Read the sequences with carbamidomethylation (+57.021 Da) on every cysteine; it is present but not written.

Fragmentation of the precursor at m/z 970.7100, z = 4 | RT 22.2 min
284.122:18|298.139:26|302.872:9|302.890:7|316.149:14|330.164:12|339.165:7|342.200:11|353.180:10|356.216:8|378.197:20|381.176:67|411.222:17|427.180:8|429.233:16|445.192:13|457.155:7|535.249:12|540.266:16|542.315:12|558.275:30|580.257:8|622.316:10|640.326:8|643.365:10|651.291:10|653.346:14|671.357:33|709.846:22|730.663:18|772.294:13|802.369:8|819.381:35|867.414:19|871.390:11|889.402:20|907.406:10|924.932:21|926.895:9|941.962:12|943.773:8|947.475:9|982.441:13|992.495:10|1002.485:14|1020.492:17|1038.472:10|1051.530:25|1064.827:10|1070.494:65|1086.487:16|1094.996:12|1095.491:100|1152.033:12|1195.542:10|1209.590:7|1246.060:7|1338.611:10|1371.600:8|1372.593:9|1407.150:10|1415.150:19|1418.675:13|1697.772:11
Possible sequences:
1) LLDSLEPPGEPGPSTSIPEN[+0.9840]DTVDGREEKPAASDSSGK	probable, 90%
Mods: deamidation on N20
Matched intensity: 70%
Protein match: TFG protein (Tfg, Q9Z1A1)
Stretches of unproven order: L1-D3, P7-E10, P11-S14, P18-E19, T22-D24, G25-E28, P30-A31, S33-D34, S35-K38
Assigned peaks: internal-PGE (284.122), internal-LDS-18 (298.139), internal-LDS (316.149), internal-SLE (330.164), internal-PGPS (339.165), b3 (342.200), y4 (378.197), internal-EPPG (381.176), b4-18 (411.222), b4 (429.233), internal-DSLE (445.192), internal-PEN[+0.9840]D (457.155), internal-PPGEPG (535.249), b5 (542.315), y6 (580.257), a6 (643.365), y7 (651.291), b6-18 (653.346), b6 (671.357), y14(2+) (709.846), y21(3+) (730.663), y9 (819.381), y17(2+) (867.414), y18(2+) (924.932), y28(3+) (943.773), y10 (947.475), y19(2+) (982.441), b10 (1051.530), y32(3+) (1070.494), y21-18(2+) (1086.487), y21(2+) (1095.491), y22(2+) (1152.033), y23(2+) (1195.542), y24(2+) (1246.060), y28(2+) (1415.150), y14 (1418.675)

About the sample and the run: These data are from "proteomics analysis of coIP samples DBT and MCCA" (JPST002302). The sample derives from Mus musculus. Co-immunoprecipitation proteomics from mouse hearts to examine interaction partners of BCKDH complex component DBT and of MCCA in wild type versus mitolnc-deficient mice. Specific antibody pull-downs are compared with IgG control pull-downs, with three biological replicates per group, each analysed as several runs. The sample: genotype: wild type; treatment: anti-DBT antibody pull-down. The sample was digested using trypsin. Fragmentation by HCD; spectra measured on Q Exactive.